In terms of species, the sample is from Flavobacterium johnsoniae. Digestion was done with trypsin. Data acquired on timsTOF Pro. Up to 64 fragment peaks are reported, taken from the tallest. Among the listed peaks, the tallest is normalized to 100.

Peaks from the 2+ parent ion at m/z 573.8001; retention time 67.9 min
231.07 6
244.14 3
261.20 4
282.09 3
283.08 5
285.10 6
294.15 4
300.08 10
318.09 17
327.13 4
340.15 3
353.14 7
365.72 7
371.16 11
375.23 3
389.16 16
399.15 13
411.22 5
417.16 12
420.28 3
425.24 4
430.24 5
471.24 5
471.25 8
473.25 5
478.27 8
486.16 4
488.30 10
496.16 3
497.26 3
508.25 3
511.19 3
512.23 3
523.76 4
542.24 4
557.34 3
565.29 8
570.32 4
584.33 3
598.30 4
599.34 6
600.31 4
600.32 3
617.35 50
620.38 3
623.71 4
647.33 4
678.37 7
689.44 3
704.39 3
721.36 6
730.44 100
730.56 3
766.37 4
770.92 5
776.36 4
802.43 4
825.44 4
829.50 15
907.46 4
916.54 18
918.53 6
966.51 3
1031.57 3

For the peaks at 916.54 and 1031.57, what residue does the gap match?
The step is 115.03; aspartate (D) has residue mass 115.03 and matches it.

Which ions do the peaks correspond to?
730.44 = y(6)+, 617.35 = y(5)+, 916.54 = y(8)+, 318.09 = b(3)+, 389.16 = a(4)+, 829.50 = y(7)+, 399.15 = b(4)-H2O+, 417.16 = b(4)+, 488.30 = y(4)+, 300.08 = b(3)-H2O+, 565.29 = precursor-NH3++, 365.72 = y(6)++, 231.07 = b(2)+, 599.34 = y(5)-H2O+, 375.23 = y(3)+, 512.23 = b(5)-H2O+, 600.32 = y(5)-NH3+, 1031.57 = y(9)+

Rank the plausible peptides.
N[Deamidated]DSVIELDLK - confident, 99%

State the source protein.
Protease-4 (SAMN05444388_101194, A0A1M5G010), residues 42 to 51; number of other genes with the same peptide: 1.

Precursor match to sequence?
m/z calculated: 573.7981. Resulting error: +3.5 ppm.

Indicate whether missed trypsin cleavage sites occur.
Missed sites: 0.